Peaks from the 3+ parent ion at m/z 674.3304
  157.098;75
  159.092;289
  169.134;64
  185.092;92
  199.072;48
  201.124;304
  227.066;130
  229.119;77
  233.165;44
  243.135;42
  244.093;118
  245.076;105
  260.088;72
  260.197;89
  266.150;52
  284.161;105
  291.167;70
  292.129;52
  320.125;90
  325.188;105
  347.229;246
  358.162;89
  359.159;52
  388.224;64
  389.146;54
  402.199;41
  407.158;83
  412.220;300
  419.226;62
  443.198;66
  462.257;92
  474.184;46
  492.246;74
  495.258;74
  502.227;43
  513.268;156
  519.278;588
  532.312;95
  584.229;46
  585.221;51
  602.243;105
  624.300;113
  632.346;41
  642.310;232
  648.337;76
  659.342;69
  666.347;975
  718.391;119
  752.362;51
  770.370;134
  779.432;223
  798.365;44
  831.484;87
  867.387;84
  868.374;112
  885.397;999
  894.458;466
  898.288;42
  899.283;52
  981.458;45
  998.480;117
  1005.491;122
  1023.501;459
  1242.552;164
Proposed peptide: SPVQTEQDIEDIFGDSLK
Match probability: 95%
Mods: none
Formula: C87H137N21O34
Share of listed intensity explained: 81%
Bonds covered: 15 of 17
Taxon: Bombyx mori
Order not shown by the fragments: S1-P2, L17-K18
Interpreted peaks: [(157.10, "a2"), (185.09, "b2"), (201.12, "int SL"), (227.07, "int ED-H2O"), (229.12, "int DI"), (243.14, "int IE"), (244.09, "int QD"), (245.08, "int ED"), (260.09, "int GDS"), (260.20, "y2"), (266.15, "b3-H2O"), (284.16, "b3"), (320.13, "int FGD"), (325.19, "int PVQ"), (347.23, "y3"), (358.16, "int DIE"), (359.16, "int QTE"), (407.16, "int FGDS"), (412.22, "b4"), (462.26, "y4"), (474.18, "int TEQD"), (495.26, "b5-H2O"), (513.27, "b5"), (519.28, "y5"), (624.30, "b6-H2O"), (642.31, "b6"), (648.34, "y6-H2O"), (666.35, "y6"), (752.36, "b7-H2O"), (770.37, "b7"), (779.43, "y7"), (867.39, "b8-H2O"), (868.37, "b8-NH3"), (885.40, "b8"), (894.46, "y8"), (981.46, "b9-NH3"), (998.48, "b9"), (1005.49, "y9-H2O"), (1023.50, "y9"), (1242.55, "b11")]

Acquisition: Derived from Bombyx mori. Recorded for this sample: material: whole animal; time: egg, freshly laid (white); stage: egg. The sample was digested using trypsin. Instrument: Orbitrap Exploris 480; fragmentation: HCD.